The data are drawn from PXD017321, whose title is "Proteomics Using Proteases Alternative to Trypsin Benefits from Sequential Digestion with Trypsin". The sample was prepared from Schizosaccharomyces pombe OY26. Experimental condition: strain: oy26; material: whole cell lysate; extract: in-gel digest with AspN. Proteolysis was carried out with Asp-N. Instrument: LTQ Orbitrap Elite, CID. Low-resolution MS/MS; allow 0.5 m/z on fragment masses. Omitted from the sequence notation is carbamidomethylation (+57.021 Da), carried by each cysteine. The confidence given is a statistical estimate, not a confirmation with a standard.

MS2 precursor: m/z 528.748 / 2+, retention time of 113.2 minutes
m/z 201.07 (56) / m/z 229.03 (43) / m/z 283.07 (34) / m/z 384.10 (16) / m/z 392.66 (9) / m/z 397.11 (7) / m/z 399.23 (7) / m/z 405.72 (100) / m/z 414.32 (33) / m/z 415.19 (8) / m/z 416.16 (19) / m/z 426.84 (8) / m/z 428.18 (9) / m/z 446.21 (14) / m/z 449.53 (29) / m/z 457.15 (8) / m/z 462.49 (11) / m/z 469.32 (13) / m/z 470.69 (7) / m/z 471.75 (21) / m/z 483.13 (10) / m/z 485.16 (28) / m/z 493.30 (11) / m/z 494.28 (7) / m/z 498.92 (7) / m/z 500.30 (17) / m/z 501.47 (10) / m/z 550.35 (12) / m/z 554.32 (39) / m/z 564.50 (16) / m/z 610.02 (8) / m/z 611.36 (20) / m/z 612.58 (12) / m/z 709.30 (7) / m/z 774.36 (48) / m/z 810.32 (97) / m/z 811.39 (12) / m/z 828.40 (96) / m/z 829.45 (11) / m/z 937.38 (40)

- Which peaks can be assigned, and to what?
  y2 +YT = 283.07, y3 +Y = 446.21, y7 = 828.40, b2 +DI = 229.03, b5 +PDL = 554.32, b6 +G = 611.36, b7 +Y = 774.36, b8 +Y = 937.38, y3-H2O = 428.18, y4-H2O = 485.16, a2 = 201.07, y7 iso1 = 829.45

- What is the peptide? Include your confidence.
  DIPDLGYYT
Probability correct: 0.99

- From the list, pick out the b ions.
  b2, b5, b6, b7 and b8.